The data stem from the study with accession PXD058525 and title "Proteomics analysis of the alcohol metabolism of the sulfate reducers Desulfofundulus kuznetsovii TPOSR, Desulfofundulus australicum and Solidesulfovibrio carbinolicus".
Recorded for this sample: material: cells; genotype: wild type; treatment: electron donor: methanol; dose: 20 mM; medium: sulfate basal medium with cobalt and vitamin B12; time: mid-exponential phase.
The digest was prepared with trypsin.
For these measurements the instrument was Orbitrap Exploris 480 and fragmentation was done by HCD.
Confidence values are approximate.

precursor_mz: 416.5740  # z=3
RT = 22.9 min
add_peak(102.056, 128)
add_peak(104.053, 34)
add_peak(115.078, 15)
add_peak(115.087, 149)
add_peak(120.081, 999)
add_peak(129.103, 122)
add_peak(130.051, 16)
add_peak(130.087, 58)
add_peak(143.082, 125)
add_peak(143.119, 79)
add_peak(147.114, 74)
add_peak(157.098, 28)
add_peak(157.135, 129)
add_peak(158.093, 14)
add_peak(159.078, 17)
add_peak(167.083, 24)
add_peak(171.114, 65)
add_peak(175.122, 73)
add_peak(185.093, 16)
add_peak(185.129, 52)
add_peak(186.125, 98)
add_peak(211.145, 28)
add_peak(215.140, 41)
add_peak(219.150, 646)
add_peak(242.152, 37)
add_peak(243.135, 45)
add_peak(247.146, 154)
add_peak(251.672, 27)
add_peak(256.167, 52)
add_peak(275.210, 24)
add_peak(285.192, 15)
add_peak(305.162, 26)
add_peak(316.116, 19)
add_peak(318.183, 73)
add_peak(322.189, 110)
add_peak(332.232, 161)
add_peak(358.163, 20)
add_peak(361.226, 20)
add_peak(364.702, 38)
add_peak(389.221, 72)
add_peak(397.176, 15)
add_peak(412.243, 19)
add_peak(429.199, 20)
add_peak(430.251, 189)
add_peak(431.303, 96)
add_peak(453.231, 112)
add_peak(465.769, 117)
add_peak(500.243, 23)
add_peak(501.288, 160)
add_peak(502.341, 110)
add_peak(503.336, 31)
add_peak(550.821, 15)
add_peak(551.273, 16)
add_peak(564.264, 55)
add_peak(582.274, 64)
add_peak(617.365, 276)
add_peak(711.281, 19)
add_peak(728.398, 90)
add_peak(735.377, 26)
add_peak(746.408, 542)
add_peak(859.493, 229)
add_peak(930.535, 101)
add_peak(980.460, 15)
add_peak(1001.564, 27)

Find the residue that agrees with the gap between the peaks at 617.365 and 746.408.
The gap is 129.043, which matches glutamate (E), residue mass 129.043.

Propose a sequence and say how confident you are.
{"FVAAIEDAVGKK": "99%"}

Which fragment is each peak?
  120.081 immonium F
  219.150 a2
  746.408 y7
  617.365 y6
  859.493 y8
  430.251 y8++
  332.232 y3
  501.288 y10++
  247.146 b2
  115.087 internal AA-CO
  157.135 internal AI-CO
  102.056 immonium E
  143.082 internal AA
  129.103 y1-H2O
  465.769 y9++
  502.341 y5
  930.535 y9
  186.125 internal GK
  431.303 y4
  728.398 y7-H2O
  143.119 internal VA-CO
  147.114 y1
  318.183 b3
  389.221 b4
  171.114 internal VA
  130.087 y1-NH3
  185.129 internal AI
  256.167 internal AAI
  243.135 internal IE
  215.140 internal IE-CO
  364.702 y7-H2O++
  242.152 internal VAA
  157.098 internal VG
  251.672 y5++
  1001.564 y10
  275.210 y2
  361.226 a4
  429.199 internal AIED
  358.163 internal IED
  316.116 internal EDA
  285.192 internal VGK
  550.821 y11++

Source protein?
Capsular biosynthesis protein CpsI (C3Y92_20000, A0A4V0YRF9, Solidesulfovibrio carbinolicus), residues 272 to 283.

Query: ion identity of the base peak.
The signal at m/z 120.081 corresponds to immonium F, namely the immonium ion of phenylalanine.

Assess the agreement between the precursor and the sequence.
m/z (calc) = 416.5713; error = +6.4 ppm.